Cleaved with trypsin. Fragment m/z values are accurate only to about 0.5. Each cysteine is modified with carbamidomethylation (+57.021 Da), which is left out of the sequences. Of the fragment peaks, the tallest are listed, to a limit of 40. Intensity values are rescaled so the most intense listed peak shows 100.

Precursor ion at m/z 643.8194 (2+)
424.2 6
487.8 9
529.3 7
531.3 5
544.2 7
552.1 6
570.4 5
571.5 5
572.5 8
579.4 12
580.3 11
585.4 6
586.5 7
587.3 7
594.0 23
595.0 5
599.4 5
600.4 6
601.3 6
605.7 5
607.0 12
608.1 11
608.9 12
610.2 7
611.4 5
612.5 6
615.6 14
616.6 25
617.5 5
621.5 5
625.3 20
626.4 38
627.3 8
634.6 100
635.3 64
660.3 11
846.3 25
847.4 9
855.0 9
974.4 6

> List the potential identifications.
QALQGEEQQQK
ID confidence: high
Next best: nothing close

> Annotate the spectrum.
y4	531.3
y5	660.3
y7	846.3
y8	974.4
y8++	487.8
y9++	544.2
b4-NH3	424.2
b6-NH3	610.2
a6	599.4
precursor-H2O++	634.6
y7 M+1	847.4

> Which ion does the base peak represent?
m/z 634.6 corresponds to precursor-H2O++, i.e. the whole peptide after loss of water.

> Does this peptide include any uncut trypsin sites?
Zero missed sites.

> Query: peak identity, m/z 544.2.
m/z 544.2 corresponds to y9++, i.e. the last 9 residues (LQGEEQQQK), charge 2+.

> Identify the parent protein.
ODAD1 central coiled coil region domain-containing protein (CGI_10021888, K1PIB2), residues 288 to 298 (other genes whose proteins hold it: 1).